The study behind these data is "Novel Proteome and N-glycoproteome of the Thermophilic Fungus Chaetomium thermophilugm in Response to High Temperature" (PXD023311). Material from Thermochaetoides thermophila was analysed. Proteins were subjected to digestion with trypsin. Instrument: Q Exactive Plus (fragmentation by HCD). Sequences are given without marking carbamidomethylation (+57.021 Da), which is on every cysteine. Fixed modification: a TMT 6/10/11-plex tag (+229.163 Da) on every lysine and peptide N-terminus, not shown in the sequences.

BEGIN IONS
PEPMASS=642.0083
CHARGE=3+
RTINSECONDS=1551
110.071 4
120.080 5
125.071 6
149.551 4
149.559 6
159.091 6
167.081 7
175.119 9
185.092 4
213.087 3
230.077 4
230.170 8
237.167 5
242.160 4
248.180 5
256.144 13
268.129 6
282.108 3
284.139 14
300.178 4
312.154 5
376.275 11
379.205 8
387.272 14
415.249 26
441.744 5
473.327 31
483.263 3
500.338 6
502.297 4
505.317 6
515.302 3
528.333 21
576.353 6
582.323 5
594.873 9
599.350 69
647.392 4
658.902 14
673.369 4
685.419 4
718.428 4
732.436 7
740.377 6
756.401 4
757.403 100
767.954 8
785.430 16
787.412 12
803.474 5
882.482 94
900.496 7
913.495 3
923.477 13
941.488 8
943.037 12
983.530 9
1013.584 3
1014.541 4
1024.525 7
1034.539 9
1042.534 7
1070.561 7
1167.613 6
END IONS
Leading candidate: GQINDPSTPWPDVIR - 0.99
Modifications: only the fixed ones | Monoisotopic mass: 1923.0053 Da | Precursor mass error: -1.2 ppm | Matched intensity: 70% | Bond coverage: 11 of 14 | Species: Chaetomium thermophilum | Neutral mass: 1923.003 Da | Stretches of unproven order: G1-Q2, N4-D5, V13-I14
Peaks accounted for: 757.403 b5, 882.482 y7, 599.350 y5, 415.249 b2, 528.333 b3, 785.430 y6, 284.139 internal PW, 387.272 y3, 923.477 b7-H2O, 256.144 internal PW-CO, 983.530 y8, 175.119 y1, 230.170 intact tag, 941.488 b7, 167.081 internal PS-H2O, 1042.534 b8, 1024.525 b8-H2O, 1070.561 y9, 1167.613 y10, 740.377 b5-NH3, 159.091 immonium W, 500.338 a3, 312.154 internal PDV, 441.744 y7++, 582.323 y5-NH3, 1014.541 a8, 185.092 internal PS, 230.077 internal ND, 300.178 y5++, 502.297 y4, 483.263 y8-H2O++, 913.495 a7, 213.087 internal DP